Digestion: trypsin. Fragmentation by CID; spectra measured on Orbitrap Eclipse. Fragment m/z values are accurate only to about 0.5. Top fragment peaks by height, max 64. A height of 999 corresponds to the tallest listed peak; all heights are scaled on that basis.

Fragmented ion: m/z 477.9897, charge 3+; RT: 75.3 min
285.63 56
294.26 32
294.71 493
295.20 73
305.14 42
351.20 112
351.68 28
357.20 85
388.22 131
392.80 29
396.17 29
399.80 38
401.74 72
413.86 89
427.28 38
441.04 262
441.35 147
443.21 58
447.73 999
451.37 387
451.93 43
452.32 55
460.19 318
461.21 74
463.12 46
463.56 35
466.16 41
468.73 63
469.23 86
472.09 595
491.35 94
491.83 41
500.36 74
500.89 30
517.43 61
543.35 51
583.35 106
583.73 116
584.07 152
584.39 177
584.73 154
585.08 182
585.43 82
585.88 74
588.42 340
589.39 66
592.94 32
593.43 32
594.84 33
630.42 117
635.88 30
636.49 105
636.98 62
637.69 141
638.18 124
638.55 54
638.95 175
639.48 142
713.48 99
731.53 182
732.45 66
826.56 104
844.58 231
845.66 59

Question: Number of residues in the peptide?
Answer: The peptide is 7 residues long.

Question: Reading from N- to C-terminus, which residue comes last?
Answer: Lysine, written K.

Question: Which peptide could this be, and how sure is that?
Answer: (+304.21)-VLLTLHK(+304.21)
P(correct): 99%
Could also be: none found

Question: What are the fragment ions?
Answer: y2(2+) at 294.71, y4(2+) at 401.74, b5-H2O(2+) at 413.86, y1 at 451.37, p-H2O(3+) at 472.09, b6(2+) at 491.35, b2 at 517.43, y2 at 588.42, y2 M+1 at 589.39, b3 at 630.42, b4-H2O at 713.48, b4 at 731.53, b4 M+1 at 732.45, b5-H2O at 826.56, b5 at 844.58, b5 M+1 at 845.66

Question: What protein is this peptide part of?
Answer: NUDIX hydrolase (J4032_06395, A0ABY3WG99), residues 60 to 66; the same sequence is also encoded elsewhere (other genes: 1).